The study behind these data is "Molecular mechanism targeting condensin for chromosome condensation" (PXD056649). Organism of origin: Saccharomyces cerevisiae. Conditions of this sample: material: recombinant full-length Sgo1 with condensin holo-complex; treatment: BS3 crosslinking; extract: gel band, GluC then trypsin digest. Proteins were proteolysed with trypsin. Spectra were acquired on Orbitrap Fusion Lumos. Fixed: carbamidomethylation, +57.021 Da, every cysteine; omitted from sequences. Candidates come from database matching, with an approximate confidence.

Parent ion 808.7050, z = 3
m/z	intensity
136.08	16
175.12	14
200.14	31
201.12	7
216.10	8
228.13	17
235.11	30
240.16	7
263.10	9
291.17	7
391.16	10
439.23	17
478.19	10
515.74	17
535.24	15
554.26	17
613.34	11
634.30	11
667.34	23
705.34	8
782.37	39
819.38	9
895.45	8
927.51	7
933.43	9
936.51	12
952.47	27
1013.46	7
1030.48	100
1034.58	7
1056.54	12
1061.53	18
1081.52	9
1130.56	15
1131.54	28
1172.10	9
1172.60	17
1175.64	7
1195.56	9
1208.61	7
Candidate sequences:
  DFQSPTTALSNMTPNNAVEDSGK - 99%
Molecular formula: C100H158N28O40S | Monoisotopic mass: 2423.0911 Da | Mass error: +0.9 ppm | Share of listed intensity explained: 45% | Bond coverage: 11 of 22 | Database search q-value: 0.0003 | Precursor neutral mass: 2423.093 Da | Stretches of unproven order: D1-F2, P5-M12, E19-D20, S21-K23
Peak identities: 1030.48 y10 | 235.11 a2 | 1131.54 y11 | 515.74 y10 2+ | 535.24 y5 | 634.30 y6 | 478.19 b4 | 391.16 b3 | 263.10 b2 | 819.38 y8 | 933.43 y9 | 216.10 int QS | 705.34 y7 | 1013.46 y10-NH3 | 201.12 int LS | 291.17 y3